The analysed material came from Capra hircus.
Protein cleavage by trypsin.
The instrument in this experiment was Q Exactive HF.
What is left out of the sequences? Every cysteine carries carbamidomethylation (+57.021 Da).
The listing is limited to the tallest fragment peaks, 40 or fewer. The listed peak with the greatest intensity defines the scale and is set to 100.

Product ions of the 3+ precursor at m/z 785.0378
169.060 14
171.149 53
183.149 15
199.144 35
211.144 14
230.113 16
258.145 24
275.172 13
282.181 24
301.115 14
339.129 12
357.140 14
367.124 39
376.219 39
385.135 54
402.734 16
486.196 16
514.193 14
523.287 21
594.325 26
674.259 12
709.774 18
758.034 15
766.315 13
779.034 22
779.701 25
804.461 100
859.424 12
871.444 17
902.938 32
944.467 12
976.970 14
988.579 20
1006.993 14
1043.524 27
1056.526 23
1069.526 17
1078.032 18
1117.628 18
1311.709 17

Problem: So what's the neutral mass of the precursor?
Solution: 2352.092 Da, found by subtracting 1.00728 from the m/z and multiplying the difference by 3.

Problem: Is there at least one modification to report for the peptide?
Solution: Yes, the peptide has oxidation on M8.

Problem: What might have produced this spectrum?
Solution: QGDTFSCM[Oxidation]VGHEALPLAFTQK
Conf.: 0.99

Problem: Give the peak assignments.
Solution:
169.060: b2-NH3
183.149: internal LP-CO
211.144: internal LP
230.113: internal TQ
258.145: y2-NH3
275.172: y2
282.181: internal ALP
301.115: b3
376.219: y3
385.135: b4-NH3
402.734: y7(2+)
523.287: y4
594.325: y5
674.259: b12-H2O(2+)
709.774: b13-H2O(2+)
766.315: b14-H2O(2+)
779.034: precursor-H2O(3+)
804.461: y7
859.424: y15(2+)
902.938: y16(2+)
988.579: y9
1117.628: y10
1311.709: y12

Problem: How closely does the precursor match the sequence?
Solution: Theory gives m/z 785.0366; the error is then +1.6 ppm.

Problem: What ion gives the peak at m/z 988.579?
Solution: At m/z 988.579 the ion is y9, which denotes the last 9 residues (ALPLAFTQK), charge 1+.

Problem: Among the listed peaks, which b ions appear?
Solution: b3.